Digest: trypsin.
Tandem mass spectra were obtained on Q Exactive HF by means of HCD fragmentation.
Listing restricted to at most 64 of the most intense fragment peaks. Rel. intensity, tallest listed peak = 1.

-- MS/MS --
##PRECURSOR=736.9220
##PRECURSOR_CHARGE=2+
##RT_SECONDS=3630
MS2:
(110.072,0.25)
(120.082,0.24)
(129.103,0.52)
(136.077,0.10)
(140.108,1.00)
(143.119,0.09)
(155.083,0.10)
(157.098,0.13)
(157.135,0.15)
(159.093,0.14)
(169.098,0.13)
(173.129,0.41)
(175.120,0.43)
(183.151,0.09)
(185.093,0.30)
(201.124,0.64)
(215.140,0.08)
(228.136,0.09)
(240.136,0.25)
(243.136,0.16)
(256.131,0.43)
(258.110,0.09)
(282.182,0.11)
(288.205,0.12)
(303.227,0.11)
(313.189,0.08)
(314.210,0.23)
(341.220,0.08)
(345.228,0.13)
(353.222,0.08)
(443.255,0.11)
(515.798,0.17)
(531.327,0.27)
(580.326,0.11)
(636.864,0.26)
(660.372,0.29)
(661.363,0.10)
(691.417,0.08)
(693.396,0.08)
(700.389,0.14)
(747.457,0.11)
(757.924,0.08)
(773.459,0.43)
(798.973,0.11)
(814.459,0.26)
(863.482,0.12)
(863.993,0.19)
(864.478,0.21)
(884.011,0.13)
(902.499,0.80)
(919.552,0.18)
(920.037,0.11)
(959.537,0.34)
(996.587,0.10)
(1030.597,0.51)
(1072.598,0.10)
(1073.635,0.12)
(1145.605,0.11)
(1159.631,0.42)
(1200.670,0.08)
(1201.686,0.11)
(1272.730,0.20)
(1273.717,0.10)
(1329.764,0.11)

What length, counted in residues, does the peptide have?
A total of 13 residues.

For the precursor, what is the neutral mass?
1471.829 Da = 2 × (m/z − 1.00728).

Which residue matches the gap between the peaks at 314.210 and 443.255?
Taking the difference yields 129.045, in agreement with glutamate (E), residue mass 129.043.

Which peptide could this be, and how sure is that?
SLLEKELESVGIR 0.99

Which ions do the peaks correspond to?
int(VG-CO) = 129.103 | int(VG) = 157.098 | a2 = 173.129 | y1 = 175.120 | b2 = 201.124 | int(LE-CO) = 215.140 | int(LE) = 243.136 | y2 = 288.205 | b3 = 314.210 | y3 = 345.228 | b4 = 443.255 | y9++ = 515.798 | y5 = 531.327 | y10++ = 580.326 | y11++ = 636.864 | y6 = 660.372 | y12++ = 693.396 | b6 = 700.389 | y7 = 773.459 | y8 = 902.499 | y9 = 1030.597 | y10 = 1159.631 | y11 = 1272.730

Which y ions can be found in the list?
y1, y2, y3, y5, y6, y7, y8, y9, y10, y11 and y12.